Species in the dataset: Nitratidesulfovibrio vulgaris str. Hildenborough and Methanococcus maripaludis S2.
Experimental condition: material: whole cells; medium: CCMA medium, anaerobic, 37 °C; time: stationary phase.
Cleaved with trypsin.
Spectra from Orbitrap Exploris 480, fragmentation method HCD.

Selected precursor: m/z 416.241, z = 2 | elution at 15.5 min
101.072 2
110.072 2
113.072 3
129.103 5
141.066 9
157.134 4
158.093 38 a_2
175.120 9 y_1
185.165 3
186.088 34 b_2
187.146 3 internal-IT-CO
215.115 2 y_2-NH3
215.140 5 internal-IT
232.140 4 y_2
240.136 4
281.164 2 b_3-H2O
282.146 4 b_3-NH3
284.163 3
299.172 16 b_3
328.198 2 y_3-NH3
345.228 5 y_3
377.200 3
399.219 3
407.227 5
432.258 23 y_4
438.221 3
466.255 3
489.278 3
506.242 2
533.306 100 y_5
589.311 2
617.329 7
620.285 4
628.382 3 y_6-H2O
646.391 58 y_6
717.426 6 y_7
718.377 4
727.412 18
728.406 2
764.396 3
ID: NAITSIGR
How sure: very high
Next best: nothing close
Modified residues: none; Monoisotopic mass: 830.4610 Da; Intensity explained: 76%; Cleavages seen: 7 of 7; Protein match: 5-amino-6-(D-ribitylamino)uracil--L-tyrosine 4-hydroxyphenyl transferase 2 (cofH2, Q6M160); Organism: Methanococcus maripaludis; Precursor neutral mass: 830.467 Da